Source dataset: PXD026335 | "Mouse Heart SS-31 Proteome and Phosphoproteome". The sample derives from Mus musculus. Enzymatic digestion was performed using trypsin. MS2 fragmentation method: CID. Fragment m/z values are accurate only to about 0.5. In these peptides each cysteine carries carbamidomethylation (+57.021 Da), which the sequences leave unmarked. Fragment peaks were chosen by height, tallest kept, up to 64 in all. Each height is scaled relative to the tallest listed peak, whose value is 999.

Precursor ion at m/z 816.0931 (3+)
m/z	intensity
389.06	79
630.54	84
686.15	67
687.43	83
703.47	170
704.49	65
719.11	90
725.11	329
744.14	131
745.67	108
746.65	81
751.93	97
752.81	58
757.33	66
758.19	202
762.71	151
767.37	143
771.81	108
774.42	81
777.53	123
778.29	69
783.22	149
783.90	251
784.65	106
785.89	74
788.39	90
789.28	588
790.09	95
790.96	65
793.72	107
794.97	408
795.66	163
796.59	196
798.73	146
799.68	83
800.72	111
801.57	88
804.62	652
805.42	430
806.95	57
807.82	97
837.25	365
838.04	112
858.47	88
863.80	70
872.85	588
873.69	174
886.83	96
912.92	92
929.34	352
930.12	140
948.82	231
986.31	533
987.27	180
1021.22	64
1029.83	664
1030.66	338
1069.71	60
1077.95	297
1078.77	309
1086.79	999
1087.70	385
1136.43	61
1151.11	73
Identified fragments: 389.06 = b3, 630.54 = y5, 686.15 = b6-NH3, 703.47 = b6, 704.49 = b6 13C, 725.11 = y19^3, 744.14 = y12^2, 757.33 = b7-NH3, 774.42 = b7, 793.72 = y13^2, 794.97 = b14^2, 837.25 = y14^2, 858.47 = y7, 872.85 = y15^2, 929.34 = y16^2, 986.31 = y17^2, 1029.83 = y18^2, 1086.79 = y19^2, 1136.43 = y20^2
Peptide matches:
1) (+27.99)-M(+15.99)VNSNLASVEELKEIDVEVRK: 80%
Observed mass: 2445.257 Da